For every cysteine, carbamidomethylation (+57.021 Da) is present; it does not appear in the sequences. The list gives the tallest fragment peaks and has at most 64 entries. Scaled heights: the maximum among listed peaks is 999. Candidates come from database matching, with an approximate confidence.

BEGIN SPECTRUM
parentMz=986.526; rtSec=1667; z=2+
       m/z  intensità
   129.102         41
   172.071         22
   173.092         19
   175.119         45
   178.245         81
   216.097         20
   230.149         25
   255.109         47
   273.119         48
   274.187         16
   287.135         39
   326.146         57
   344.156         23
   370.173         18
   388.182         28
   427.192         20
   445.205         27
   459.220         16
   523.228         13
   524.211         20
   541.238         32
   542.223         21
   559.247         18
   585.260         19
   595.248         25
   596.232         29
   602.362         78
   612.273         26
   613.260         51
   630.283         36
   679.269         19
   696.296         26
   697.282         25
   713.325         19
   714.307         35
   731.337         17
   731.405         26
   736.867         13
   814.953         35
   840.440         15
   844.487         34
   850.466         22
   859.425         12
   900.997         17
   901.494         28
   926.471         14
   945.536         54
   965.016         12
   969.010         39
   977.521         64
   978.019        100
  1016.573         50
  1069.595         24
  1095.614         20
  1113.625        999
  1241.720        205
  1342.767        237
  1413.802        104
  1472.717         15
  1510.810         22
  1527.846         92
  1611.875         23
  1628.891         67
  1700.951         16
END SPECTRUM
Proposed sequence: GNTATNATKPATLETGAVVR
Confidence in the match: near certain, 99%
Elemental formula: C82H142N26O30
Backbone bonds with an ion: 15 of 19
Protein match: Elongation factor P (efp, A0A2A6EID5)
Position in protein: 143-162
Organism: Prevotella intermedia
Stretches of unproven order: G1-N2, T15-V18
Assigned peaks:
  1113.625 y11
  1342.767 y13
  1241.720 y12
  1413.802 y14
  978.019 precursor-17^2
  1527.846 y15
  602.362 y6
  1628.891 y16
  977.521 precursor-18^2
  326.146 b4-18
  945.536 y9
  613.260 b7-17
  1016.573 y10
  273.119 b3
  255.109 b3-18
  175.119 y1
  287.135 int(NTA)
  630.283 b7
  814.953 y16^2
  714.307 b8-17
  844.487 y8
  541.238 b6-18
  901.494 y18^2 isotope
  388.182 int(NTAT)
  445.205 b5
  731.405 y7
  612.273 b7-18
  230.149 int(TK)
  344.156 b4
  1611.875 y16-17
  172.071 b2
  850.466 y17^2
  1510.810 y15-17
  542.223 b6-17
  427.192 b5-18
  216.097 int(NT)
  1095.614 y11-18
  173.092 int(TA)
  713.325 b8-18
  559.247 b6
  900.997 y18^2
  731.337 b8
  274.187 y2
  859.425 b9

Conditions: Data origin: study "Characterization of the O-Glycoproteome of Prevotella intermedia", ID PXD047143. The biological source of the sample is Prevotella intermedia ATCC 25611 = DSM 20706. Conditions of this sample: strain: ATCC 25611. The protease here was trypsin. Spectra from Orbitrap Fusion Lumos.